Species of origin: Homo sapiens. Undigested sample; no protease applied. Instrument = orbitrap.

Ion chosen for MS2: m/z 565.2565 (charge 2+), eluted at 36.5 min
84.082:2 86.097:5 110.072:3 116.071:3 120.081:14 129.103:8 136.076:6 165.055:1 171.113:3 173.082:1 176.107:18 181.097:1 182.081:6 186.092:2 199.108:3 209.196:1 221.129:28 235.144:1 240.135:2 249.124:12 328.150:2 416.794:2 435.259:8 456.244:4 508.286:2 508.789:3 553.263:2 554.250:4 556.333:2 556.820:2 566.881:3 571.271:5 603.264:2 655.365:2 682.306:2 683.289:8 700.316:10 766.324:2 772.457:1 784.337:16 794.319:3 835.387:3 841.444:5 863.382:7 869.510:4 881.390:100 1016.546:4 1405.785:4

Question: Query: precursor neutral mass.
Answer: Neutral mass: 1128.498 Da; formula: (m/z − 1.00728) × 2.

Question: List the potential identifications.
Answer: FTPTEKDEY
Match confidence: 0.99

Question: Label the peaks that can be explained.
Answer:
84.08	K-NH3 immonium
120.08	F immonium
136.08	Y immonium
171.11	internal TP-CO
181.10	internal TP-H2O
182.08	y1
199.11	internal TP
221.13	a2
249.12	b2
328.15	internal PTE
456.24	internal PTEK
554.25	y4
571.27	internal PTEKD
683.29	y5
700.32	internal PTEKDE
766.32	y6-H2O
784.34	y6
863.38	y7-H2O
881.39	y7

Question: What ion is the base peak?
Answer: The peak at m/z 881.390 is the ion y7, which here means the last 7 residues (PTEKDEY), charge 1+.